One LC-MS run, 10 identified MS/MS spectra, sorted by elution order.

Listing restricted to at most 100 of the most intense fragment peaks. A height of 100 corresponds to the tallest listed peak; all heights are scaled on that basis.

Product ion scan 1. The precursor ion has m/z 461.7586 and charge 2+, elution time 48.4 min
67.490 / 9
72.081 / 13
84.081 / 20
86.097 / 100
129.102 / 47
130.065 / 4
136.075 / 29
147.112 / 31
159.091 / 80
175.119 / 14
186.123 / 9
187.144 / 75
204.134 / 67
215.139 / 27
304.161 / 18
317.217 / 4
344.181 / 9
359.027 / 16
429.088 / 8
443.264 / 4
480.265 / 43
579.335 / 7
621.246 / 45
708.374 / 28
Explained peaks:
| m/z | ion |
|---|---|
| 175.119 | y1 +R |
| 480.265 | y4 +PAH |
| 579.335 | y5 +V |
| 708.374 | y6 +E |
| 215.139 | b2 +TL |
| 344.181 | b3 +E |
| 187.144 | a2 |
| 72.081 | immonium V |
| 86.097 | immonium L/I |
Leading candidate: TLEVPAHR
Confidence: 0.98
Mods: none | Error: -0.6 ppm | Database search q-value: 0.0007 | Protein: Transcriptional regulator, TetR family (PP_0594, Q88QA0) | Residues: 29-36

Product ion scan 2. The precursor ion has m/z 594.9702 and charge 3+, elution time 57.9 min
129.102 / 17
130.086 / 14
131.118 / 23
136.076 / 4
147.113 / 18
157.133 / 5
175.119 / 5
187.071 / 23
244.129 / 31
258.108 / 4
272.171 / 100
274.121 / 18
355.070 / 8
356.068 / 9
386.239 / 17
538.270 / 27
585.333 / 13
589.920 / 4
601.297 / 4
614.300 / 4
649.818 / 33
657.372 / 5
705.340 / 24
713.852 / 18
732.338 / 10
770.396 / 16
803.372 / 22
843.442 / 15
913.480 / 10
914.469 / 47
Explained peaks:
| m/z | ion |
|---|---|
| 175.119 | y1 +R |
| 538.270 | y4 +PHE |
| 614.300 | y10^2+ |
| 649.818 | y11^2+ +A |
| 713.852 | y12^2+ +Q |
| 770.396 | y13^2+ +I |
| 244.129 | b3 +SGV |
| 843.442 | b9 |
| 705.340 | y12-17^2+ |
Leading candidate: SGVIQAISSHHQPHER
Confidence: 0.90
Mods: none | Error: -1.9 ppm | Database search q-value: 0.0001

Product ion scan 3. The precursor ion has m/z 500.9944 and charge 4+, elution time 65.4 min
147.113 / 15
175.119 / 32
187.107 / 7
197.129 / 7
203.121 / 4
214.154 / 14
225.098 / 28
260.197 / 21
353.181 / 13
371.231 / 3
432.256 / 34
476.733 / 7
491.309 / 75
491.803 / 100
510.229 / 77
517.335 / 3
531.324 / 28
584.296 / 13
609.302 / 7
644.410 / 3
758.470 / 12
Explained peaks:
| m/z | ion |
|---|---|
| 175.119 | y1 +R |
| 510.229 | y4 +GYD |
| 609.302 | y5 +V |
| 225.098 | b2 +SH |
| 476.733 | b9^2+ |
Leading candidate: SHVAAVHSYPAGNTVGYDR
Confidence: 0.90
Mods: none | Error: -0.8 ppm | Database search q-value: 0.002 | Protein: Broad specificity amino-acid racemase (alr, Q88GJ9) | Residues: 285-303

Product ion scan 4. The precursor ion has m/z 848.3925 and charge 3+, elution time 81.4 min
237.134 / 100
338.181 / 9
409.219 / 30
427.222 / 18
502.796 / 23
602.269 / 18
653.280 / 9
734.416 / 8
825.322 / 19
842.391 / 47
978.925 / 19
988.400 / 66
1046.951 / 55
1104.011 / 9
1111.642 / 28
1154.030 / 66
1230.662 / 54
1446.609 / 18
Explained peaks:
| m/z | ion |
|---|---|
| 409.219 | y3 +FSR |
| 653.280 | y5 +ED |
| 825.322 | y7 +GD |
| 988.400 | y8 +Y |
| 602.269 | y10^2+ +SK |
| 1446.609 | y13 +AGD |
| 1046.951 | y19^2+ |
| 1154.030 | y21^2+ +TL |
| 237.134 | b2 +VH |
| 338.181 | b3 +T |
| 427.222 | b8^2+ |
| 842.391 | prec-18^3+ |
Leading candidate: VHTLHAGHMIAGDSKYGDEDFSR
Confidence: 0.90
Mods: none | Error: -4.0 ppm | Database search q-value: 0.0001 | Protein: Pseudouridine synthase (rluC, A0A140FW35) | Residues: 249-271

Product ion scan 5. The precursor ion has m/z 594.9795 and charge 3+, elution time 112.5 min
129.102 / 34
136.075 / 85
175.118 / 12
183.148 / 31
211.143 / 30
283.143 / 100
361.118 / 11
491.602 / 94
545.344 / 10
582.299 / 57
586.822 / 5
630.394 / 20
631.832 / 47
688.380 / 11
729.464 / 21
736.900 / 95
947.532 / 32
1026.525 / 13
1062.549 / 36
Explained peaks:
| m/z | ion |
|---|---|
| 175.118 | y1 +R |
| 545.344 | y5 |
| 1026.525 | y9 |
| 582.299 | y10^2+ +H |
| 631.832 | y11^2+ +V |
| 688.380 | y12^2+ +L |
| 736.900 | y13^2+ +P |
| 491.602 | y13^3+ |
| 283.143 | a2 |
| 183.148 | int PL-28 |
| 211.143 | int PL |
| 136.075 | immonium Y |
Leading candidate: FYPLVHNTHESGILR
Confidence: 0.99
Mods: none | Error: -2.6 ppm | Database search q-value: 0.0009 | Protein: N5-carboxyaminoimidazole ribonucleotide synthase (purK, Q88C48) | Residues: 196-210

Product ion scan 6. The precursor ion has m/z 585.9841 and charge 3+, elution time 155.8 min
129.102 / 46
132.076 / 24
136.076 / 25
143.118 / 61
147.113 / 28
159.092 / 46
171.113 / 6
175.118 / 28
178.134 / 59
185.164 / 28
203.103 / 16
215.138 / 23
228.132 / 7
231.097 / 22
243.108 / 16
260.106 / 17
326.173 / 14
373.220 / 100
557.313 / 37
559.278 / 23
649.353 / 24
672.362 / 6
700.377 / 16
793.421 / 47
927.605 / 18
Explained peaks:
| m/z | ion |
|---|---|
| 175.118 | y1 +R |
| 373.220 | y3 +PT |
| 559.278 | y5 +AD |
| 672.362 | y6 +L |
| 700.377 | y12^2+ |
| 793.421 | y13^2+ +W |
| 171.113 | b2 +AV |
| 143.118 | a2 |
| 215.138 | int LT |
| 159.092 | immonium W |
Leading candidate: AVWLTRDELLADPTR
Confidence: 0.90
Mods: none | Error: -0.6 ppm | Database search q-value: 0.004 | Protein: Phosphatase NudJ (nudJ, Q88FS0) | Residues: 106-120

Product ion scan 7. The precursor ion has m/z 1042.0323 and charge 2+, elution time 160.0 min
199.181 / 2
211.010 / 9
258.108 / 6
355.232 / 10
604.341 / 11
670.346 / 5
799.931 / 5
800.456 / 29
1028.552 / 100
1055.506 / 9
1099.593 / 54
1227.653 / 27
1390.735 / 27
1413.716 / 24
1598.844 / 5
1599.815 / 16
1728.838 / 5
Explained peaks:
| m/z | ion |
|---|---|
| 604.341 | y6 |
| 800.456 | y8 +PV |
| 1028.552 | y10 +PM |
| 1099.593 | y11 +A |
| 1227.653 | y12 +Q |
| 1413.716 | y13 +W |
| 1599.815 | y15 +GE |
| 1728.838 | y16 +E |
| 355.232 | b3 +LIQ |
| 670.346 | b6 +EGE |
| 1055.506 | b9 +WQA |
| 199.181 | a2 |
| 258.108 | int QE |
Leading candidate: LIQEGEWQAPMPVATGTVR
Confidence: 0.90
Mods: none | Error: -3.2 ppm | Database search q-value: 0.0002 | Protein: Transposase (PP_1865, Q877V8) | Residues: 213-231

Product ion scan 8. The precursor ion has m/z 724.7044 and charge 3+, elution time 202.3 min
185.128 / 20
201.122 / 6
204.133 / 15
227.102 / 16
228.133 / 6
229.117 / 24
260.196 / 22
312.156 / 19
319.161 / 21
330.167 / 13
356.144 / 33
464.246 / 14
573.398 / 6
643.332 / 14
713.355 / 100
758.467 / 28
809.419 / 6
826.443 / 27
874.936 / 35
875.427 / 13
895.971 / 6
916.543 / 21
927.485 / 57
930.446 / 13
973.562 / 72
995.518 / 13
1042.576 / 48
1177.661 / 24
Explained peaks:
| m/z | ion |
|---|---|
| 260.196 | y2 +LK |
| 573.398 | y5 +TLV |
| 758.467 | y7 +NA |
| 916.543 | y9 +GT |
| 973.562 | y10 +G |
| 1177.661 | y12 +GF |
| 229.117 | b2 +ID |
| 330.167 | b3 +T |
| 312.156 | b3-18 |
| 201.122 | a2 |
Leading candidate: IDTVMSNSFGFGGTNATLVLK
Confidence: 0.90
Mods: none | Error: -0.9 ppm | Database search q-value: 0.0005 | Protein: 3-oxoacyl-[acyl-carrier-protein] synthase 1 (fabB, Q88FC3) | Residues: 381-401

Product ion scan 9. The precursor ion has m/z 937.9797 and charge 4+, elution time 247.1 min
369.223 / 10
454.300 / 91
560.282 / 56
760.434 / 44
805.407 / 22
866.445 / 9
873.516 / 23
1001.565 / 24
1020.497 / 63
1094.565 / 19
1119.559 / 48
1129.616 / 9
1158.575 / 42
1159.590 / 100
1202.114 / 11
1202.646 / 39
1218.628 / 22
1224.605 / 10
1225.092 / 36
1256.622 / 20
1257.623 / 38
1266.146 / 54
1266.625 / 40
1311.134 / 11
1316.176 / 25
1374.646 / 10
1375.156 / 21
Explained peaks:
| m/z | ion |
|---|---|
| 760.434 | y6 |
| 873.516 | y7 +I |
| 1001.565 | y8 +Q |
| 1129.616 | y9 +Q |
| 866.445 | y15^2+ |
| 1202.114 | y21^2+ |
| 1266.146 | y22^2+ +Q |
| 805.407 | b6 |
| 1020.497 | b8 +SQ |
| 1119.559 | b9 +V |
| 560.282 | b9^2+ |
| 1218.628 | b10 +V |
| 1094.565 | b19^2+ |
| 1224.605 | b21^2+ +EM |
| 1257.623 | y22-17^2+ |
| 1266.625 | b22-17^2+ |
Leading candidate: RMQIEFSQVVQGETDRLGLEMTAQQIYSLLHK
Confidence: 0.90
Mods: none | Error: -4.8 ppm | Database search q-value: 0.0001 | Protein: 2-isopropylmalate synthase (leuA, Q88P28) | Residues: 403-434

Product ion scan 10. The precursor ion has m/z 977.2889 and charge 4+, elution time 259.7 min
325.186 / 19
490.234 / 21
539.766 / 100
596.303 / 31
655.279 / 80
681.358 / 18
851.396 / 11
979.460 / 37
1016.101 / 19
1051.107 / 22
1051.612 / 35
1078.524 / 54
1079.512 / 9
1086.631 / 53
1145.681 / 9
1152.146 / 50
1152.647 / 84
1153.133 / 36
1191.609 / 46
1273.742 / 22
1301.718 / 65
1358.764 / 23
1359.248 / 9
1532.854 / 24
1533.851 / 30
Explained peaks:
| m/z | ion |
|---|---|
| 1273.742 | y11 |
| 1532.854 | y14 +GAM |
| 1051.107 | y20^2+ |
| 1086.631 | y21^2+ +A |
| 1152.146 | y22^2+ +M |
| 1301.718 | y25^2+ +GEL |
| 655.279 | b5 |
| 851.396 | b7 +PV |
| 979.460 | b8 +Q |
| 490.234 | b8^2+ |
| 1078.524 | b9 +V |
| 539.766 | b9^2+ |
| 1191.609 | b10 +L |
| 596.303 | b10^2+ |
| 681.358 | b12^2+ +LG |
| 325.186 | int QPV |
| 1051.612 | y20^2+ isotope |
| 1152.647 | y22^2+ isotope |
| 1533.851 | y14 isotope |
Leading candidate: HEYPQPVQVLLGELMAATALLVGAMKFDGLLILQAR
Confidence: 0.90
Mods: none | Error: -1.2 ppm | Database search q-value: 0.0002 | Protein: 33 kDa chaperonin (hslO, Q88R81) | Residues: 38-73

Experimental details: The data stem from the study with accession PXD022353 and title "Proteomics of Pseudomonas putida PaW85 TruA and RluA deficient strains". Sample source (organism): Pseudomonas putida KT2440. Sample details: strain: PaW85 (KT2440 isogenic); material: whole cells; genotype: rluA deletion; medium: M9 glucose + casamino acids; time: mid-log phase. Cleavage enzyme: trypsin. MS used: LTQ Orbitrap XL.